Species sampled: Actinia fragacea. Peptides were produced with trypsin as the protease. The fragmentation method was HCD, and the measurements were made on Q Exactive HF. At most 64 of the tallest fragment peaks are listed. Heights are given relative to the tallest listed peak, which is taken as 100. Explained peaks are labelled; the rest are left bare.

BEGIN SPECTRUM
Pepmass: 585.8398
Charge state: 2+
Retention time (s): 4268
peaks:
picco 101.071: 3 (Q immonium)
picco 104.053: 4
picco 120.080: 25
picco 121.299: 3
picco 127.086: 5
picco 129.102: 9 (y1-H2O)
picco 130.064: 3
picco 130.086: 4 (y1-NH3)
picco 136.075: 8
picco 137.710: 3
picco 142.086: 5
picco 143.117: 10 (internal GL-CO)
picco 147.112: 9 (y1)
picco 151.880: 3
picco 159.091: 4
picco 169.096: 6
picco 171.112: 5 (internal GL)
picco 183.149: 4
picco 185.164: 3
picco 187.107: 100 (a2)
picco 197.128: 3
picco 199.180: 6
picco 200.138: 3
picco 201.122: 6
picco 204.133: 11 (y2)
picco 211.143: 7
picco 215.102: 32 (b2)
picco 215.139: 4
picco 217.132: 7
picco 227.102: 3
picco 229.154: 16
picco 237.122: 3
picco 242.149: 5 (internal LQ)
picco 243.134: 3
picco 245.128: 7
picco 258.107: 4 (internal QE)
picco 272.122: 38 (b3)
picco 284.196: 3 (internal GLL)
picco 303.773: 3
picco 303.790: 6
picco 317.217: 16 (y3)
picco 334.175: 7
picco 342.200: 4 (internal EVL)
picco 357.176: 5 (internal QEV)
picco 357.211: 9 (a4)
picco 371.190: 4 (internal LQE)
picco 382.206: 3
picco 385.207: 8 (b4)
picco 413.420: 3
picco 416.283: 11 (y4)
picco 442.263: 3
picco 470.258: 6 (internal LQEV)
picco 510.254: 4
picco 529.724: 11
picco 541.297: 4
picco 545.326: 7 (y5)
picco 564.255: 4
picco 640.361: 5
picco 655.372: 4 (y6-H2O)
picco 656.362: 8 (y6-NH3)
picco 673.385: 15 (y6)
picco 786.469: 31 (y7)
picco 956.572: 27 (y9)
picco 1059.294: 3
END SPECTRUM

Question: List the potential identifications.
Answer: DVGLLQEVLGK
Est. probability: 99%
Also possible: none in contention